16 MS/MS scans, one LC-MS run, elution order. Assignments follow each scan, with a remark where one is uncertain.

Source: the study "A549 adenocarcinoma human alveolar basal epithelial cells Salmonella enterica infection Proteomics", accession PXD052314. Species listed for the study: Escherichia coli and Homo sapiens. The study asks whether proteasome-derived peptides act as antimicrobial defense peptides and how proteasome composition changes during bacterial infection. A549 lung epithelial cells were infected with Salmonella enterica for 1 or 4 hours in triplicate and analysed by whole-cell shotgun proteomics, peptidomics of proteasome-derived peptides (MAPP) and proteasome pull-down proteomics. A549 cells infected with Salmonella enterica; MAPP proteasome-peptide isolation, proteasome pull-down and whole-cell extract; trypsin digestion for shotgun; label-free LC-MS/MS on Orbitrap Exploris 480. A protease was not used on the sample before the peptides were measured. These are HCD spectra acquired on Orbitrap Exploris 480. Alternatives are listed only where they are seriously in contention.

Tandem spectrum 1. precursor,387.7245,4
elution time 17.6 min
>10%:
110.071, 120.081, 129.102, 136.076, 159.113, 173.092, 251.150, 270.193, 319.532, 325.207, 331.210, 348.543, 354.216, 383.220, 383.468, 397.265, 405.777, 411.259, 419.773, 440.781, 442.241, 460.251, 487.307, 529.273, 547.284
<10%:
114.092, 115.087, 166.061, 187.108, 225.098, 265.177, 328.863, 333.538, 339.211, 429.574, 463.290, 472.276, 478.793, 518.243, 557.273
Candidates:
  RLLRKGNYSERVG | 90%
Mods: none
Neutral mass: 1546.869 Da
Ions assigned:
* 331.210 = y3
* 460.251 = y4
* 547.284 = y5
* 270.193 = b2
* 419.773 = b7²⁺
* 442.241 = y4-H2O
* 529.273 = y5-H2O
* 411.259 = b7-NH3²⁺
* 383.220 = precursor-H2O⁴⁺
* 383.468 = precursor-NH3⁴⁺
* 136.076 = immonium Y

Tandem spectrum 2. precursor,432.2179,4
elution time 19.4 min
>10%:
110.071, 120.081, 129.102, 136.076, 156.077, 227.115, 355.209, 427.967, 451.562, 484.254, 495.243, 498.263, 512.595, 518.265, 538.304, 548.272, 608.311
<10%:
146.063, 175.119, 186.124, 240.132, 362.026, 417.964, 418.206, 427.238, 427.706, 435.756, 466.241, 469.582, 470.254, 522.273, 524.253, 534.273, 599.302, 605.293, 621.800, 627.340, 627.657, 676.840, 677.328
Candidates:
  GGKMHLREGEFEKAH | 99%
Mods: none
Protein: COP9 signalosome complex subunit 2 (COPS2, P61201)
Location: 241-255
Protein's organism: Homo sapiens
Neutral mass: 1724.842 Da
Ions assigned:
* 156.077 = y1
* 227.115 = y2
* 355.209 = y3
* 484.254 = y4
* 608.311 = y10²⁺
* 676.840 = y11²⁺
* 451.562 = y11³⁺
* 495.243 = y12³⁺
* 417.964 = y14⁴⁺
* 548.272 = b10²⁺
* 466.241 = y4-H2O
* 599.302 = y10-H2O²⁺
* 677.328 = b12-H2O²⁺
* 186.124 = int. GK
* 110.071 = immonium H
* 120.081 = immonium F

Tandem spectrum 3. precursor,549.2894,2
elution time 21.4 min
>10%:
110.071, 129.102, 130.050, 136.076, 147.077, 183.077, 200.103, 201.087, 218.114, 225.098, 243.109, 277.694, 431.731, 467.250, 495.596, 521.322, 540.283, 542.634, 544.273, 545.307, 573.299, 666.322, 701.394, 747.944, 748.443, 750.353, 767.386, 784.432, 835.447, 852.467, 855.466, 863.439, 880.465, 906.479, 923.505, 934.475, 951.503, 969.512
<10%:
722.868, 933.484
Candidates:
  QNAPREALAQ | 99%
Mods: none
Protein: Copine-1 (CPNE1, Q99829)
Location: 490-499
Protein's organism: Homo sapiens
Neutral mass: 1096.564 Da
Ions assigned:
* 147.077 = y1
* 218.114 = y2
* 784.432 = y7
* 855.466 = y8
* 969.512 = y9
* 243.109 = b2
* 767.386 = b7
* 880.465 = b8
* 951.503 = b9
* 130.050 = y1-NH3
* 200.103 = y2-H2O
* 201.087 = y2-NH3
* 225.098 = b2-H2O
* 750.353 = b7-NH3
* 863.439 = b8-NH3
* 431.731 = b8-H2O²⁺
* 933.484 = b9-H2O
* 934.475 = b9-NH3
* 467.250 = b9-H2O²⁺
* 852.467 = a8
* 923.505 = a9
* 540.283 = precursor-H2O²⁺

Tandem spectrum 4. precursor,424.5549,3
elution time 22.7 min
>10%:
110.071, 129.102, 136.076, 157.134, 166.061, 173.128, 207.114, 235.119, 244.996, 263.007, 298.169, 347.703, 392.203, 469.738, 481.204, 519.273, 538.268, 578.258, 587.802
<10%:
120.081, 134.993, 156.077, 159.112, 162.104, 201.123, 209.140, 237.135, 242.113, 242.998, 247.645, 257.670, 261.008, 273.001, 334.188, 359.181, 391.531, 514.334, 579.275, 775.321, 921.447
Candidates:
  PHVEDYRRTV | 90%
Mods: none
Protein: Proteasome activator complex subunit 3 (PSME3, P61289)
Location: 197-206
Protein's organism: Homo sapiens
Neutral mass: 1270.643 Da
Ions assigned:
* 347.703 = y5²⁺
* 469.738 = y7²⁺
* 519.273 = y8²⁺
* 587.802 = y9²⁺
* 392.203 = y9³⁺
* 235.119 = b2
* 334.188 = b3
* 578.258 = b5
* 201.123 = y2-H2O
* 921.447 = y7-NH3
* 209.140 = int. HV-CO
* 237.135 = int. HV
* 481.204 = int. HVED
* 110.071 = immonium H
* 136.076 = immonium Y

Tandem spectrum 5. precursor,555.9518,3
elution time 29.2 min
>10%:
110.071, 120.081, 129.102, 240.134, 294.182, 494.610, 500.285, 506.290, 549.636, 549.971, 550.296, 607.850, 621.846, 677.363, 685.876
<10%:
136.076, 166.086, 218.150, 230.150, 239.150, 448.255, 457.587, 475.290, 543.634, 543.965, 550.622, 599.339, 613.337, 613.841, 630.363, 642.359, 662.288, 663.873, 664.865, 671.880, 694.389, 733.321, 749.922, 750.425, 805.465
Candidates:
  KSNNSMAQAMKGVTKA | 90%
Mods: none
Protein: Charged multivesicular body protein 2a (CHMP2A, O43633)
Location: 94-109
Protein's organism: Homo sapiens
Neutral mass: 1664.834 Da
Ions assigned:
* 218.150 = y2
* 475.290 = y5
* 805.465 = y8
* 662.288 = b6
* 733.321 = b7

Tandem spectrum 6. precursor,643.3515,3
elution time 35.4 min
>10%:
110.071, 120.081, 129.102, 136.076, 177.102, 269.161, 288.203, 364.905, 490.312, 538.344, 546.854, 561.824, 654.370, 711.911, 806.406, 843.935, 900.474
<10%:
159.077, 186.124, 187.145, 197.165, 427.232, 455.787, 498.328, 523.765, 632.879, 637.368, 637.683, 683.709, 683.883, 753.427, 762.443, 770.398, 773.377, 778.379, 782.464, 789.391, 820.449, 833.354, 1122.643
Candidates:
  KIFSNTDPDKKWKAHL | 99%
Mods: none
Protein: Endoribonuclease LACTB2 (LACTB2, Q53H82)
Location: 273-288
Protein's organism: Homo sapiens
Neutral mass: 1927.033 Da
Ions assigned:
* 269.161 = y2
* 654.370 = y5
* 782.464 = y6
* 455.787 = y7²⁺
* 1122.643 = y9
* 561.824 = y9²⁺
* 770.398 = y13²⁺
* 843.935 = y14²⁺
* 900.474 = y15²⁺
* 806.406 = b7
* 186.124 = b3-H2O²⁺
* 637.683 = precursor-NH3³⁺
* 110.071 = immonium H
* 120.081 = immonium F

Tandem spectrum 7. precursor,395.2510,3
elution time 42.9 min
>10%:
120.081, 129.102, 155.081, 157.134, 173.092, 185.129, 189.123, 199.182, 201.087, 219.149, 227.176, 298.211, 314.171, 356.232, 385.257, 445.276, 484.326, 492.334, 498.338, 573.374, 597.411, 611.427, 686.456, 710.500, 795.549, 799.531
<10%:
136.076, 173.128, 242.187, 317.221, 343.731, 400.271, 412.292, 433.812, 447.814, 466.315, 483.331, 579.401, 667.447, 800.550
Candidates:
  AEALLLKGAKVA | 99%
Mods: none
Protein: 15-hydroxyprostaglandin dehydrogenase [NAD(+)] (HPGD, P15428)
Location: 22-33
Protein's organism: Homo sapiens
Neutral mass: 1182.731 Da
Ions assigned:
* 189.123 = y2
* 317.221 = y3
* 445.276 = y5
* 573.374 = y6
* 686.456 = y7
* 343.731 = y7²⁺
* 799.531 = y8
* 400.271 = y8²⁺
* 492.334 = y10²⁺
* 201.087 = b2
* 173.092 = a2
* 157.134 = int. AL-CO
* 185.129 = int. AL
* 199.182 = int. LL-CO
* 227.176 = int. LL
* 242.187 = int. LK
* 298.211 = int. ALL
* 314.171 = int. EAL
* 356.232 = int. GAKV
* 385.257 = int. KGAK
* 412.292 = int. LLKG

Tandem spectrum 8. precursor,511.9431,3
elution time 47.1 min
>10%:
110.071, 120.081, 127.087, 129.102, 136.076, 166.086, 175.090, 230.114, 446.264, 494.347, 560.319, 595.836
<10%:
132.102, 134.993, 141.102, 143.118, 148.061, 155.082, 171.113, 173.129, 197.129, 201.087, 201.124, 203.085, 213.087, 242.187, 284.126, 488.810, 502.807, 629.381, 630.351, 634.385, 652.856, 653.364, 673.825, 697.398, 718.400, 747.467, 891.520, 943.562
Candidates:
  GIGRLHLSGIDANPN | 99%
Mods: none
Protein: Fatty acid synthase (FASN, P49327)
Location: 799-813
Protein's organism: Homo sapiens
Neutral mass: 1532.807 Da
Ions assigned:
* 230.114 = y2
* 171.113 = b2
* 634.385 = b6
* 747.467 = b7
* 891.520 = b9
* 446.264 = b9²⁺
* 502.807 = b10²⁺
* 560.319 = b11²⁺
* 595.836 = b12²⁺
* 652.856 = b13²⁺
* 213.087 = y2-NH3
* 143.118 = a2
* 110.071 = immonium H

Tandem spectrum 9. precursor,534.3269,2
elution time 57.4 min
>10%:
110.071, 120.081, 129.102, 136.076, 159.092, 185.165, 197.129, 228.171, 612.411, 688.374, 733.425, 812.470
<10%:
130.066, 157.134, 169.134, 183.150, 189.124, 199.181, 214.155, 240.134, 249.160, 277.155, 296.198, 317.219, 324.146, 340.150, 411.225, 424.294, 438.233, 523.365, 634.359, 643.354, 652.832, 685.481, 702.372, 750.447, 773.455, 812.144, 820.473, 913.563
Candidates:
  QLDVPVVKVA | 90%
Mods: none
Protein: Regulator of chromosome condensation (RCC1, P18754)
Location: 169-178
Protein's organism: Homo sapiens
Neutral mass: 1066.639 Da
Ions assigned:
* 189.124 = y2
* 317.219 = y3
* 612.411 = y6
* 340.150 = b3-NH3
* 438.233 = b4-H2O
* 634.359 = b6-H2O
* 733.425 = b7-H2O
* 214.155 = a2

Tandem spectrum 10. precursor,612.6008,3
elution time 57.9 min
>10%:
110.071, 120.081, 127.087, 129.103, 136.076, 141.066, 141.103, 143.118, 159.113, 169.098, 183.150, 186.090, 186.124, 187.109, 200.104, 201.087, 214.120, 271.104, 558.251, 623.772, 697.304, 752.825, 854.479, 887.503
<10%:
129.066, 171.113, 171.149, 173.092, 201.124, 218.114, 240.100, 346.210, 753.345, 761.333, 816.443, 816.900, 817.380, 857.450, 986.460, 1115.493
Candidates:
  GGAEQFMEETERSLHD | 90%
Mods: none
Protein: T-complex protein 1 subunit eta (CCT7, Q99832)
Location: 376-391
Protein's organism: Homo sapiens
Neutral mass: 1834.781 Da
Ions assigned:
* 271.104 = y2
* 986.460 = y8
* 1115.493 = y9
* 558.251 = y9²⁺
* 623.772 = y10²⁺
* 697.304 = y11²⁺
* 761.333 = y12²⁺
* 186.090 = b3
* 752.825 = y12-NH3²⁺
* 110.071 = immonium H
* 120.081 = immonium F

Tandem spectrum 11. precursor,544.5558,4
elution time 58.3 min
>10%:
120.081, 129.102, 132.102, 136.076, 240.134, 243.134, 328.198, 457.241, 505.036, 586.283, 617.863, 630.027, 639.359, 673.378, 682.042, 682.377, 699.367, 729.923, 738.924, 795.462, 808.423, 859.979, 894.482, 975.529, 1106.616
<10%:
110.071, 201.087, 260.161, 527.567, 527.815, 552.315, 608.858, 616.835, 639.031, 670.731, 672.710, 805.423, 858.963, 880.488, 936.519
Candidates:
  GAKAEEILEKGLKVREYEL | 99%
Mods: none
Protein: Large ribosomal subunit protein uL5 (RPL11, P62913)
Location: 76-94
Protein's organism: Homo sapiens
Neutral mass: 2174.194 Da
Ions assigned:
* 132.102 = y1
* 808.423 = y6
* 936.519 = y7
* 1106.616 = y9
* 617.863 = y10²⁺
* 682.377 = y11²⁺
* 738.924 = y12²⁺
* 795.462 = y13²⁺
* 859.979 = y14²⁺
* 328.198 = b4
* 457.241 = b5
* 586.283 = b6
* 699.367 = b7
* 639.031 = b17³⁺
* 682.042 = b18³⁺
* 243.134 = y2-H2O
* 608.858 = y10-H2O²⁺
* 673.378 = y11-H2O²⁺
* 729.923 = y12-H2O²⁺
* 240.134 = b3-NH3
* 120.081 = b3-H2O²⁺
* 201.087 = int. AE
* 136.076 = immonium Y
* 639.359 = b17³⁺ isotope

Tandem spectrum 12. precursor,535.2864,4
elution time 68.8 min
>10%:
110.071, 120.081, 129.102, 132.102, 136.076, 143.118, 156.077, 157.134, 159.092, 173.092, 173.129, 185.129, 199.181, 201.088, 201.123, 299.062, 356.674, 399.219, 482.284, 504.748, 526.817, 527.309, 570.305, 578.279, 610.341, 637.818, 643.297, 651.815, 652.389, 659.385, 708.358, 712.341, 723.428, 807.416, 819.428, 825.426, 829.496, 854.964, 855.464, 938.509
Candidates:
  KDHRDNLEFFLAGIGRLH | 90%
Mods: none
Protein: Fatty acid synthase (FASN, P49327)
Location: 787-804
Protein's organism: Homo sapiens
Neutral mass: 2137.116 Da
Ions assigned:
* 156.077 = y1
* 482.284 = y4
* 652.389 = y6
* 723.428 = y7
* 504.748 = b8²⁺
* 578.279 = b9²⁺
* 651.815 = b10²⁺
* 708.358 = b11²⁺
* 643.297 = b10-NH3²⁺
* 110.071 = immonium H
* 120.081 = immonium F

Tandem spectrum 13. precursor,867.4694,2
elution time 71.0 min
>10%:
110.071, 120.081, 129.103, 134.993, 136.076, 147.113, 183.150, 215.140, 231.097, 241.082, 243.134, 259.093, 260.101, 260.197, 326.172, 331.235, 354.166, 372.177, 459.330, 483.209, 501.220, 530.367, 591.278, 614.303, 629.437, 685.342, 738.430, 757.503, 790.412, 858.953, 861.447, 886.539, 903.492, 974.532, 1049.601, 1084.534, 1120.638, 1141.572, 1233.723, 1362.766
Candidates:
  EEIELAYEQVAKALK | 99%
Mods: none
Protein: Chloride intracellular channel protein 1 (CLIC1, O00299)
Location: 227-241
Protein's organism: Homo sapiens
Neutral mass: 1732.924 Da
Ions assigned:
* 147.113 = y1
* 260.197 = y2
* 331.235 = y3
* 459.330 = y4
* 530.367 = y5
* 629.437 = y6
* 886.539 = y8
* 1049.601 = y9
* 1120.638 = y10
* 1233.723 = y11
* 1362.766 = y12
* 738.430 = y13²⁺
* 259.093 = b2
* 372.177 = b3
* 501.220 = b4
* 614.303 = b5
* 685.342 = b6
* 129.103 = y1-H2O
* 241.082 = b2-H2O
* 354.166 = b3-H2O
* 483.209 = b4-H2O
* 231.097 = a2
* 858.953 = precursor-NH3²⁺
* 215.140 = int. EI-CO
* 243.134 = int. EI
* 136.076 = immonium Y

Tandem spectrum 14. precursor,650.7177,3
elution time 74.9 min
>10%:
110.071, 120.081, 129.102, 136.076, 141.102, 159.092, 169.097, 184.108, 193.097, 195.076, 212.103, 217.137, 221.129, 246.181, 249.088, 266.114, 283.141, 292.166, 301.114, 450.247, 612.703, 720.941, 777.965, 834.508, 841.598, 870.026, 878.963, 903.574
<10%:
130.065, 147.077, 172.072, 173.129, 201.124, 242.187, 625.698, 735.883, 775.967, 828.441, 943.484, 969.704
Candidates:
  NPALNDNLEKGLLKALKV | 90%
Mods: none
Protein: Chloride intracellular channel protein 1 (CLIC1, O00299)
Location: 122-139
Protein's organism: Homo sapiens
Neutral mass: 1949.131 Da
Ions assigned:
* 246.181 = y2
* 720.941 = y13²⁺
* 777.965 = y14²⁺
* 834.508 = y15²⁺
* 870.026 = y16²⁺
* 612.703 = y17³⁺
* 212.103 = b2
* 283.141 = b3
* 195.076 = b2-NH3
* 266.114 = b3-NH3
* 184.108 = a2

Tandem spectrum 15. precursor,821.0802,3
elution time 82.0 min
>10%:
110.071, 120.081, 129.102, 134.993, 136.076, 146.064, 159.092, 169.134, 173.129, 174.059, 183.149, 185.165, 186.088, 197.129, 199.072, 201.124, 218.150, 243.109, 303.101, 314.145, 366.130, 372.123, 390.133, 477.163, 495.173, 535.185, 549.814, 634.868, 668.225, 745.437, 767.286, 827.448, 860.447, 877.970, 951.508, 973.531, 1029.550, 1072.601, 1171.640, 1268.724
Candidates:
  [Acetyl]-MESYDVIANQPVVIDNGSGVIKA | 90%
Mods: acetylation on the N-terminus
Protein: Alpha-centractin (ACTR1A, P61163)
Location: 1-23
Protein's organism: Homo sapiens
Neutral mass: 2460.219 Da
Ions assigned:
* 218.150 = y2
* 860.447 = y9
* 973.531 = y10
* 1072.601 = y11
* 1268.724 = y13
* 634.868 = y13²⁺
* 174.059 = b1
* 303.101 = b2
* 390.133 = b3
* 668.225 = b5
* 767.286 = b6
* 201.124 = y2-NH3
* 372.123 = b3-H2O
* 535.185 = b4-H2O
* 146.064 = a1
* 169.134 = int. PV-CO
* 186.088 = int. AN
* 197.129 = int. PV
* 243.109 = int. NQ
* 314.145 = int. ANQ
* 366.130 = int. SYD
* 495.173 = int. ESYD
* 136.076 = immonium Y

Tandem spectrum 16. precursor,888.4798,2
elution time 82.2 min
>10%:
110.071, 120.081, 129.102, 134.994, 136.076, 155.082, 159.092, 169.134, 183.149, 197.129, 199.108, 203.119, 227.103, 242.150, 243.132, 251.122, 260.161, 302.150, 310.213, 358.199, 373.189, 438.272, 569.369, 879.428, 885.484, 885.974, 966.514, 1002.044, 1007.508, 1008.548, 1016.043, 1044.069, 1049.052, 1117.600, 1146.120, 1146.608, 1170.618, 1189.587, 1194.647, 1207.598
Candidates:
  AETGSGKTGAFSIPVIQI | 60%
  anything else | 40%
Neutral mass: 1774.945 Da
Ions assigned:
* 260.161 = y2
* 569.369 = y5
* 1207.598 = b13
* 242.150 = y2-H2O
* 243.132 = y2-NH3
* 1189.587 = b13-H2O
* 120.081 = immonium F